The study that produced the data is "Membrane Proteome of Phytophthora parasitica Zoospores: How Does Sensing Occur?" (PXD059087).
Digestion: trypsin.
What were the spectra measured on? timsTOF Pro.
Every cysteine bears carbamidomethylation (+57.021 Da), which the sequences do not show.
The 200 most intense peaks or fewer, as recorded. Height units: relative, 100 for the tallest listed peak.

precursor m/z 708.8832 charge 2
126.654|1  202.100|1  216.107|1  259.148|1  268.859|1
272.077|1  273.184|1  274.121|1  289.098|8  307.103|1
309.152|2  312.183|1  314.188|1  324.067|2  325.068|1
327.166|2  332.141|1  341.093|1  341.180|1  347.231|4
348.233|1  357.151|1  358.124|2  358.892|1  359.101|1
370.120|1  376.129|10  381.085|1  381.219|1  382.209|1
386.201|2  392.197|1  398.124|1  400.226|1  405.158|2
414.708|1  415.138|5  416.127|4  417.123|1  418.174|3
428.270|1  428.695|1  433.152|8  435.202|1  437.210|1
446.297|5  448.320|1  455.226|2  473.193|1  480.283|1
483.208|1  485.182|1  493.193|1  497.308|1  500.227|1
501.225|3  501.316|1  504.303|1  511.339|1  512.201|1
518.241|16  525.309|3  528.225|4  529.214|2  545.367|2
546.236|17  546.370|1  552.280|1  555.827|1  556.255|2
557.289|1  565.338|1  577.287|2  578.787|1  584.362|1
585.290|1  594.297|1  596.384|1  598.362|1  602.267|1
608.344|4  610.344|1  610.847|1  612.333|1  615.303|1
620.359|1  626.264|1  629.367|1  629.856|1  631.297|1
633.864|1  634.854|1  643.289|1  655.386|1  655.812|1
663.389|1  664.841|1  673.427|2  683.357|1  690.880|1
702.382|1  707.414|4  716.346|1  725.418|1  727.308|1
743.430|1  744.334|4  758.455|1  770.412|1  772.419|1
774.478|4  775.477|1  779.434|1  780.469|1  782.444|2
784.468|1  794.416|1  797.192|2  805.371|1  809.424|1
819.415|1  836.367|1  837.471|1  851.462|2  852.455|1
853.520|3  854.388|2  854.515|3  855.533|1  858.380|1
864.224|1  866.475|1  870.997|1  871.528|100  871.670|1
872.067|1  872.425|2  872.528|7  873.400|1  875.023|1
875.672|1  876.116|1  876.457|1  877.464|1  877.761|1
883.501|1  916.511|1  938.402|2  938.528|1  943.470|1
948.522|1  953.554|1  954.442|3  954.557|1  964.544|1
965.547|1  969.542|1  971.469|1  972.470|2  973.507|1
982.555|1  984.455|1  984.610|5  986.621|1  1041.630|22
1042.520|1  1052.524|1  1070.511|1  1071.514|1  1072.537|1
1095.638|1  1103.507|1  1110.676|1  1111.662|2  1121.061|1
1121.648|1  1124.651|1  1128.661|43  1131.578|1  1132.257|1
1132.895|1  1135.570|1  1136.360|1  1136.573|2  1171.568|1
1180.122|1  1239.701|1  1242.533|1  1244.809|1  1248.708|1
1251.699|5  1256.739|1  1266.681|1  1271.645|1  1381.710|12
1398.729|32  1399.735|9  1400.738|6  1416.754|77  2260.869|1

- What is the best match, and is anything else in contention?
  CQSGLPTQVVTVK [0.99]

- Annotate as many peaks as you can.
  289.098 b(2), 327.166 internal-PTQ, 347.231 y(3), 348.233 y(3) iso1, 358.124 b(3)-H2O, 359.101 b(3)-NH3, 376.129 b(3), 405.158 a(4), 415.138 b(4)-H2O, 416.127 b(4)-NH3, 433.152 b(4), 446.297 y(4), 518.241 a(5), 528.225 b(5)-H2O, 529.214 b(5)-NH3, 545.367 y(5), 546.236 b(5), 546.370 y(5) iso1, 555.827 y(11)-H2O^2, 620.359 y(12)-NH3^2, 626.264 b(6)-NH3, 643.289 b(6), 673.427 y(6), 716.346 a(7), 727.308 b(7)-NH3, 744.334 b(7), 774.478 y(7), 775.477 y(7) iso1, 853.520 y(8)-H2O, 854.388 b(8)-H2O, 854.515 y(8)-NH3, 871.528 y(8), 943.470 a(9), 954.442 b(9)-NH3, 971.469 b(9), 984.610 y(9), 1041.630 y(10), 1052.524 b(10)-H2O, 1128.661 y(11), 1171.568 b(11), 1239.701 y(12)-NH3, 1256.739 y(12), 1416.754 precursor

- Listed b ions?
  b2, b3, b4, b5, b6, b7, b9 and b11.

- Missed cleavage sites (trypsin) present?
  Count: 0.